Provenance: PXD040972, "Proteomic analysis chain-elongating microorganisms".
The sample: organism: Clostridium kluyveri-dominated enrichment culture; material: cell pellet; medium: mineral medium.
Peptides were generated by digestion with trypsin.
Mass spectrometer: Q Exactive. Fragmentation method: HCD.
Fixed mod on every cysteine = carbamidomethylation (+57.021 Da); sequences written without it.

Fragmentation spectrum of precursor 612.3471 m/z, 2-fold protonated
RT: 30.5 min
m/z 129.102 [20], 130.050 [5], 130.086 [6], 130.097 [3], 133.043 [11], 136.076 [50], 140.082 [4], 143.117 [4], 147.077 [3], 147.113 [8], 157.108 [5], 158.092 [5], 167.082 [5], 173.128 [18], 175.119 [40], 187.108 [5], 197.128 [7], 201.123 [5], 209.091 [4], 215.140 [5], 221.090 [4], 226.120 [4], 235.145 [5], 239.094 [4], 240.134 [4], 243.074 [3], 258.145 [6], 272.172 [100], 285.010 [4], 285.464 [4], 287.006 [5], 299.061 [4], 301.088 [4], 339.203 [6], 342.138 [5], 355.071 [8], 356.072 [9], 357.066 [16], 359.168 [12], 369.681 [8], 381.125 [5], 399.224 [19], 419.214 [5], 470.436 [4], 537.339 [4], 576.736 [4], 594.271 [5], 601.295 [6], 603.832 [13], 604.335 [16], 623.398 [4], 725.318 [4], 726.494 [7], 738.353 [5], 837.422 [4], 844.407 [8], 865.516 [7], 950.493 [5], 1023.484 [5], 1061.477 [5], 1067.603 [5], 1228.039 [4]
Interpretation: RSDIEHVLVR - high, 99%
Mods: none
Mass error: +1.2 ppm
Share of listed intensity explained: 23%
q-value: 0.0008
Precursor neutral mass: 1222.680 Da
Fragment annotation: y1-H2O at 157.108; y1-NH3 at 158.092; y1 at 175.119; b3-NH3 at 342.138; b3 at 359.168; b6^2 at 369.681; b7^2 at 419.214; b5 at 601.295; precursor-NH3^2 at 603.832; precursor-NH3^2 isotope at 604.335; y5 at 623.398; b6 at 738.353; b7 at 837.422; y7 at 865.516